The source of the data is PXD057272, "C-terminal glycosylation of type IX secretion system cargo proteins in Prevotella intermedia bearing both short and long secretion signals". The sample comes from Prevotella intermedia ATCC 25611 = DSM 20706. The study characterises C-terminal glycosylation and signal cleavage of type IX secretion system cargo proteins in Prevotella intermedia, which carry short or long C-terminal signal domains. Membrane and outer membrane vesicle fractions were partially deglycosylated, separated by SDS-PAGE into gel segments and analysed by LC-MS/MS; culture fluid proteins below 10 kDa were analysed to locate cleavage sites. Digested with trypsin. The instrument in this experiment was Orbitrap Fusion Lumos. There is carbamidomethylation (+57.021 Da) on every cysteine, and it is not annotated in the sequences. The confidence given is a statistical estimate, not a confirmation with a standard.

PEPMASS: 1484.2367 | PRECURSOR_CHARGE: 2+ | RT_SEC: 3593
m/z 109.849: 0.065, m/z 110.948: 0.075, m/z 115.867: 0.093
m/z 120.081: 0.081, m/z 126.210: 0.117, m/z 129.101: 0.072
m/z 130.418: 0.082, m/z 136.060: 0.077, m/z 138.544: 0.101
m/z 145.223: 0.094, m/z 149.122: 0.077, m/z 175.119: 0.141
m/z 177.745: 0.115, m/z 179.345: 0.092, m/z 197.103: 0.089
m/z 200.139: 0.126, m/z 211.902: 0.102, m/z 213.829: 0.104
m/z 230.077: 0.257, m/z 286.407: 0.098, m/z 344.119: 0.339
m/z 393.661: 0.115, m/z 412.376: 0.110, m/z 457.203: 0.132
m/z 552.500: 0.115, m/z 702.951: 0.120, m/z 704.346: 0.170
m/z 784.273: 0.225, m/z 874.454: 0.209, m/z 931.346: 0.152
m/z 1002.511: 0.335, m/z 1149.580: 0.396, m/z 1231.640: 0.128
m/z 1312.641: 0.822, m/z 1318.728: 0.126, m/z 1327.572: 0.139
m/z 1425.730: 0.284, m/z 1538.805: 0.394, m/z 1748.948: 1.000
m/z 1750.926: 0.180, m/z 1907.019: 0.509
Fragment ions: 120.081 -> imm. F, 175.119 -> y1, 230.077 -> b2, 344.119 -> b3, 457.203 -> b4, 704.346 -> y5, 784.273 -> b7-NH3, 874.454 -> y7, 931.346 -> b8-NH3, 1002.511 -> y9, 1149.580 -> y10, 1312.641 -> y11, 1425.730 -> y12, 1538.805 -> y13, 1748.948 -> y15, 1907.019 -> y17
Likeliest peptide: DNNIDNDFIGTPILIYFGAGIHQTYR [more likely than not, 70%]; or DNNIDNDFIGTPLLIYFGAGIHQTYR [less likely, 30%]
Mass alone cannot separate the I and L versions.